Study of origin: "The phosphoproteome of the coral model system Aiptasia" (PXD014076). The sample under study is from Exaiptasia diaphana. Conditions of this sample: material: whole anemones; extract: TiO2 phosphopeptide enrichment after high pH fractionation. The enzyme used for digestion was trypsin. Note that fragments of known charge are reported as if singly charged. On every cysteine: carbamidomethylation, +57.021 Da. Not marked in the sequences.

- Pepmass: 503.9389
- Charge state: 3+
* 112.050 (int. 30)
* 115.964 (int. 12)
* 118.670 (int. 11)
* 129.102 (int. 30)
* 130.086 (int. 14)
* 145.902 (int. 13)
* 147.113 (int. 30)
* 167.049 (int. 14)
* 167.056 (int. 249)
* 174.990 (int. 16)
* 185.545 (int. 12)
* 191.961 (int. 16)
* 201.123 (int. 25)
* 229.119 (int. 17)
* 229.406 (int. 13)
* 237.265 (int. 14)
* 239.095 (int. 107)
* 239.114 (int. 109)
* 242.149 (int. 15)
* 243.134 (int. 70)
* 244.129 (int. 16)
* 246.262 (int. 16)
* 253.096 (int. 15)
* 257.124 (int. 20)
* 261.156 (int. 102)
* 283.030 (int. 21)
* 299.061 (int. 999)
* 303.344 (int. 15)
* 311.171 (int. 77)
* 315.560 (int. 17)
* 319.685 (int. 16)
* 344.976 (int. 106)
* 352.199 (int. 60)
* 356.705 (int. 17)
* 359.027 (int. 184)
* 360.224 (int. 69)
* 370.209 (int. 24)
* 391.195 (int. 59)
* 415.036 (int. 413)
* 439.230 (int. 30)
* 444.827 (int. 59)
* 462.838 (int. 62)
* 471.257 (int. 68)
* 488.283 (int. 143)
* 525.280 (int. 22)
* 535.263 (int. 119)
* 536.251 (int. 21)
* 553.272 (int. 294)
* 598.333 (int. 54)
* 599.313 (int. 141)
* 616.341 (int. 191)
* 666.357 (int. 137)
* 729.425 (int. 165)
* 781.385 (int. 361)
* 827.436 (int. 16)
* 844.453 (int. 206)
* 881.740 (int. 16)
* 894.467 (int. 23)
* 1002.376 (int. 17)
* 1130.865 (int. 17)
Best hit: THLSNIDIQQVNK
How sure: 0.99
Calculated mass: 1508.7947 Da
Intensity explained: 48%
Cleavages seen: 11 of 12
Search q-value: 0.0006
Protein's organism: Exaiptasia diaphana
Observed mass: 1508.795 Da
Identified fragments:
y1-H2O	129.102
y1-NH3	130.086
y1	147.113
int LS	201.123
int ID	229.119
b2	239.114
int IQ	242.149
y2-NH3	244.129
int QQ	257.124
y2	261.156
b3	352.199
y6-NH3++	356.705
y3	360.224
int IQQ	370.209
b7++	391.195
b4	439.230
y4-NH3	471.257
y4	488.283
a5	525.280
b5-H2O	535.263
b5-NH3	536.251
b5	553.272
y5-NH3	599.313
y5	616.341
b6	666.357
y6	729.425
b7	781.385
y7	844.453
b8	894.467